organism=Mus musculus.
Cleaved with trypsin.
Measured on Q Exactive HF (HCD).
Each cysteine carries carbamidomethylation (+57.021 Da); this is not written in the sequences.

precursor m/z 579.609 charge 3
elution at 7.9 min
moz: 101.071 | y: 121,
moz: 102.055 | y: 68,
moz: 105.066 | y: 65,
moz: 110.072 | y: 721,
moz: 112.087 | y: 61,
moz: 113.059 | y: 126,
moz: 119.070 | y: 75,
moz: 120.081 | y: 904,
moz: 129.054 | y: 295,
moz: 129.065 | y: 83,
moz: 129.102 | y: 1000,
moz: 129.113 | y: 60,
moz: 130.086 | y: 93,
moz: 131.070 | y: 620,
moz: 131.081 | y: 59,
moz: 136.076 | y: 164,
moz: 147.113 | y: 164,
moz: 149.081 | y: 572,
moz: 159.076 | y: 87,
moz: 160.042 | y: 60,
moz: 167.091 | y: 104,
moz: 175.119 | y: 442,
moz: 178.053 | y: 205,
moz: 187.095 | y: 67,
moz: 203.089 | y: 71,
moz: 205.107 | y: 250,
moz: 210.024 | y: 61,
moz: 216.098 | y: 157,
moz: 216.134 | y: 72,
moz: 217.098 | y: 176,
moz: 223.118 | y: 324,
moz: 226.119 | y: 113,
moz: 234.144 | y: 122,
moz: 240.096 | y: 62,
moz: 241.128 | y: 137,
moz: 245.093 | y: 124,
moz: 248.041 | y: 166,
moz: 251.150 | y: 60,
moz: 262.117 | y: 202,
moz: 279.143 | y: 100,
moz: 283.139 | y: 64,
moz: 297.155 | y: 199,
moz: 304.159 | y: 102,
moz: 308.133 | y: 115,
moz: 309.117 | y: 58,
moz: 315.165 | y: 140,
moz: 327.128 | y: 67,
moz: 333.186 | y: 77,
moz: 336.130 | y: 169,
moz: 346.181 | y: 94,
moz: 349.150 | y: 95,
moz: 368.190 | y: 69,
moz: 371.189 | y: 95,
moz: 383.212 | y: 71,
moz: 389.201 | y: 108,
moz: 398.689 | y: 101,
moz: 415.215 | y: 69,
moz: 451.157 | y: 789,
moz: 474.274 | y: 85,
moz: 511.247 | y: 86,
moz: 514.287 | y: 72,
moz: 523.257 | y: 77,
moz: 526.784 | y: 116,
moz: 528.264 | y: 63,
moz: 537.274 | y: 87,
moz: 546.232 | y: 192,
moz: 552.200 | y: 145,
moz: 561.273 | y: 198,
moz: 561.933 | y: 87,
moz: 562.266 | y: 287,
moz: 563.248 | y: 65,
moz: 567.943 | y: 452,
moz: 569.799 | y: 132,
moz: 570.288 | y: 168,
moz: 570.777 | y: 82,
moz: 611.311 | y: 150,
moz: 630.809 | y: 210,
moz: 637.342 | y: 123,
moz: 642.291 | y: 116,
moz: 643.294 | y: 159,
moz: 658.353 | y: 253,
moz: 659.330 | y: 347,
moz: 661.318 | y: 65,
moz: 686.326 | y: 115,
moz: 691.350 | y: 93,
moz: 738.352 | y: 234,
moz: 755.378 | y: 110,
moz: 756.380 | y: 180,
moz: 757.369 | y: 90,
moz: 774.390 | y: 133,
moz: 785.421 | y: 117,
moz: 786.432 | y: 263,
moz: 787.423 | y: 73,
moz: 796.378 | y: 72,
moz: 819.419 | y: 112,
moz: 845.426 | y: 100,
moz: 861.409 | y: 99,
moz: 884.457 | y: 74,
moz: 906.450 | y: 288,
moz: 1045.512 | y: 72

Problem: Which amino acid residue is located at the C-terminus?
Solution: R (arginine).

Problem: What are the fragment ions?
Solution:
  101.071 Imm-Q
  102.055 Imm-E
  110.072 Imm-H
  112.087 Imm-R-NH3
  120.081 Imm-F
  129.113 Imm-R
  136.076 Imm-Y
  175.119 y1
  245.093 b2-NH3
  262.117 b2
  346.181 y3
  349.150 b3
  474.274 y4
  523.257 y9++
  546.232 b5-H2O
  630.809 y11++
  637.342 y5
  686.326 y12-NH3++
  738.352 y13++
  757.369 y6-NH3
  774.390 y6
  845.426 y7
  1045.512 y9

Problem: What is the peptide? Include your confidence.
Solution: FNSQSQAEAHYKGNR, probability 0.99

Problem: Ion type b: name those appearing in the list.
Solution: b2 and b3.

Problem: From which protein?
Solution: Zinc finger protein 385A (Znf385a, Q8VD12), residues 83 to 97 (not unique: other genes encoding it, 1).